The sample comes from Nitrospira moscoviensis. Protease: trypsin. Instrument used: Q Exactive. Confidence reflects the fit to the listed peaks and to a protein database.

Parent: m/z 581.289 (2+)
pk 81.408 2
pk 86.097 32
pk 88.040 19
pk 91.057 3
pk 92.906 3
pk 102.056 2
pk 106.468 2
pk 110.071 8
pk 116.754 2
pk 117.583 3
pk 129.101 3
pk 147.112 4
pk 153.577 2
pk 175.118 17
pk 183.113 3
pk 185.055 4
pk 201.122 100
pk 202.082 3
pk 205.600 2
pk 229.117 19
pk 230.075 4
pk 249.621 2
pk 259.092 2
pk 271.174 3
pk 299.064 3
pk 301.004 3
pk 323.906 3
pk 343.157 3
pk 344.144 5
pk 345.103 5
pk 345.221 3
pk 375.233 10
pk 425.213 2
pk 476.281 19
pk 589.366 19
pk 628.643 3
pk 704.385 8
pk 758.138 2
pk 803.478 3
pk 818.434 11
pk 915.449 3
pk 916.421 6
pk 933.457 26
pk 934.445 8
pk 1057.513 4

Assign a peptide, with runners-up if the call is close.
DLDNDLTSLR
Est. probability: 0.99

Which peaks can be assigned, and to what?
201.122 a2
86.097 immonium L/I
933.457 y8
476.281 y4
589.366 y5
88.040 a1
229.117 b2
175.118 y1
818.434 y7
375.233 y3
704.385 y6
345.103 internal DND
344.144 b3
230.075 internal DN
343.157 internal LDN
915.449 y8-H2O
202.082 internal DN-CO
271.174 y2-NH3

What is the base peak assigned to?
The peak at m/z 201.122 comes from a2, that is, the first 2 residues (DL), charge 1+, minus CO.

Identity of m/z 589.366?
Identity of m/z 589.366: y5 - the last 5 residues (LTSLR), charge 1+.

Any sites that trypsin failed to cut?
Zero missed sites.

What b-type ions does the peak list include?
b2 and b3.